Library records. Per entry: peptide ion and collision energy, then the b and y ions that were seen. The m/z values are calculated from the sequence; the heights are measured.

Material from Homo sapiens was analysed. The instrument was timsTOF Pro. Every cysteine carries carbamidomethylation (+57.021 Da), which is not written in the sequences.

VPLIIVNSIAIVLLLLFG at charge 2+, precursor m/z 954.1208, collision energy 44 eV
1020.645   100 (b10)
310.213   74 (b3)
536.381   74 (b5)
1133.729   74 (b11)
836.524   70 (b8)
423.297   44 (b4)
749.492   37 (b7)
336.192   24 (y3)
949.608   20 (b9)

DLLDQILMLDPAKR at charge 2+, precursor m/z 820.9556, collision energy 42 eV
471.304   100 (y4)
586.331   54 (y5)
830.455   48 (y7)
943.539   46 (y8)
457.229   43 (b4)
342.202   41 (b3)
698.372   41 (b6)
1056.623   34 (y9)
229.118   29 (b2)
1299.709   27 (y11)
942.496   22 (b8)
699.415   22 (y6)
585.288   20 (b5)
811.456   19 (b7)
1412.793   18 (y12)
1184.682   15 (y10)
1055.581   9 (b9)
374.251   9 (y3)

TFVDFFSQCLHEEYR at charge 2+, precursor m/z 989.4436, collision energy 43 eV
1006.441   100 (y7)
596.267   98 (y4)
733.326   98 (y5)
463.219   90 (b4)
467.225   88 (y3)
249.123   75 (b2)
610.287   75 (b5)
846.410   56 (y6)
1511.662   56 (b12)
348.192   53 (b3)
338.182   43 (y2)
757.356   40 (b6)
972.446   39 (b8)
1515.669   38 (y11)
1368.600   34 (y10)
1132.477   32 (b9)
1134.500   32 (y8)
1382.620   28 (b11)
1221.532   20 (y9)
844.388   19 (b7)

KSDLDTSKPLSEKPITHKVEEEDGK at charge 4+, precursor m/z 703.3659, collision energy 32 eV
968.505   100 (y17²⁺)
204.134   87 (y2)
660.320   84 (b6)
863.436   72 (y15²⁺)
706.289   54 (y6)
331.161   32 (b3)
805.357   29 (y7)
543.295   19 (b10²⁺)
933.452   16 (y8)
1526.806   16 (b14)

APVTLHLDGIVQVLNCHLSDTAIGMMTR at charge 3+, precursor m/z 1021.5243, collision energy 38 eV
1023.500   100 (y18²⁺)
1108.553   84 (y20²⁺)
452.748   76 (b9²⁺)
666.824   66 (y12²⁺)
622.854   64 (b12²⁺)
1142.591   62 (b21²⁺)
1166.066   58 (y21²⁺)
732.440   51 (b7)
904.489   51 (b9)
1394.203   42 (b26²⁺)
1082.497   40 (y10)
1263.163   38 (b24²⁺)
1195.581   35 (y11)
1222.608   31 (y22²⁺)
369.213   29 (b4)
595.269   29 (y5)
1291.138   29 (y23²⁺)
619.356   28 (b6)
991.038   28 (b18²⁺)
803.860   25 (y14²⁺)
880.438   25 (y8)
1492.671   13 (y13)
779.390   12 (y7)
865.967   11 (b16²⁺)

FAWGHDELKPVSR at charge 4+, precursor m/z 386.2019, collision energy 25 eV
458.272   100 (y4)
262.151   61 (y2)
361.219   61 (y3)
414.751   44 (y7²⁺)
699.451   41 (y6)
540.793   36 (y9²⁺)
569.304   36 (y10²⁺)
586.367   26 (y5)
599.273   22 (b5)
943.521   14 (y8)
828.494   11 (y7)

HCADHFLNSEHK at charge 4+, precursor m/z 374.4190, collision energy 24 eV
484.161   100 (b4)
311.114   88 (b5²⁺)
437.725   76 (y7²⁺)
621.220   75 (b5)
298.097   73 (b2)
284.172   66 (y2)
768.288   54 (b6)
500.246   53 (y4)
881.372   35 (b7)
413.214   34 (y3)
614.289   28 (y5)
384.648   11 (b6²⁺)
369.134   10 (b3)

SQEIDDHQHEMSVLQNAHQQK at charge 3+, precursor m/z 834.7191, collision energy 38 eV
768.823   100 (b13²⁺)
576.810   67 (y10²⁺)
427.217   61 (y7²⁺)
853.427   61 (y7)
719.289   57 (b12²⁺)
1065.580   56 (y9)
966.512   53 (y8)
458.225   49 (b4)
1178.522   48 (b20²⁺)
345.140   46 (b3)
540.289   44 (y4)
706.851   42 (y12²⁺)
725.369   40 (y6)
825.337   40 (b7)
216.098   40 (b2)
775.381   39 (y13²⁺)
1144.030   39 (y19²⁺)
533.294   37 (y9²⁺)
610.252   37 (b10²⁺)
889.394   37 (b15²⁺)
1050.464   37 (b18²⁺)
1022.966   36 (y17²⁺)
403.230   35 (y3)
675.773   35 (b11²⁺)
825.365   34 (b14²⁺)
1079.508   34 (y18²⁺)
839.410   33 (y14²⁺)
275.171   31 (y2)
953.396   28 (b8)
981.934   25 (b17²⁺)
1114.493   24 (b19²⁺)
965.453   22 (y16²⁺)
611.326   22 (y5)
1152.612   20 (y10)
483.759   17 (y8²⁺)
1283.652   17 (y11)
545.731   15 (b9²⁺)
573.251   9 (b5)
907.939   8 (y15²⁺)
642.330   7 (y11²⁺)
688.278   7 (b6)
1090.455   7 (b9)

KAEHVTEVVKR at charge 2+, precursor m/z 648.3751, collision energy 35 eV
466.241   100 (b4)
329.182   93 (b3)
303.214   69 (y2)
565.309   61 (b5)
630.393   60 (y5)
967.568   55 (y8)
830.509   51 (y7)
666.357   38 (b6)
1167.648   24 (y10)
731.441   15 (y6)

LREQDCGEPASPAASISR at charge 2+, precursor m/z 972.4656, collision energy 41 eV
399.235   100 (b3)
1302.611   88 (y13)
701.394   83 (y7)
527.294   76 (b4)
788.426   68 (y8)
956.516   58 (y10)
642.321   24 (b5)

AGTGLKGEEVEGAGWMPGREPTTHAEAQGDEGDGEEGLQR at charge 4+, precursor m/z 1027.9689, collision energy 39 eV
602.326   100 (y5)
960.438   38 (y9)
949.909   34 (y18²⁺)
1089.481   34 (y10)
788.390   33 (y7)
830.856   28 (y16²⁺)
1268.568   23 (y24²⁺)
1389.588   22 (y13)
1048.959   16 (y20²⁺)
303.178   11 (y2)
473.283   11 (y4)

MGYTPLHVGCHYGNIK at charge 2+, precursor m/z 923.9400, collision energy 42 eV
800.376   100 (b7)
374.240   92 (y3)
1047.504   87 (y9)
731.383   85 (y6)
352.133   78 (b3)
1184.563   75 (y10)
663.317   72 (b6)
431.261   70 (y4)
594.325   70 (y5)
453.180   67 (b4)
1297.647   67 (y11)
1394.700   42 (y12)
948.436   40 (y8)
899.444   37 (b8)
1253.555   33 (b11)

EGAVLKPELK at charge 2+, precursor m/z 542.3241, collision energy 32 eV
470.261   100 (b5)
486.292   95 (y4)
614.387   67 (y5)
260.197   35 (y2)
727.471   35 (y6)
937.535   31 (b9)
826.540   13 (y7)

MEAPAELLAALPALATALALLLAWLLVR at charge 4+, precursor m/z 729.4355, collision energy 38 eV
500.217   100 (b5)
870.556   81 (y7)
926.465   74 (b9)
686.435   72 (y5)
629.260   65 (b6)
1280.845   62 (y11)
742.344   61 (b7)
500.355   52 (y4)
983.640   46 (y8)
332.127   45 (b3)
261.090   44 (b2)
387.271   43 (y3)
429.180   30 (b4)
757.472   29 (y6)
1110.586   29 (b11)
855.428   22 (b8)
584.384   21 (y10²⁺)
997.502   11 (b10)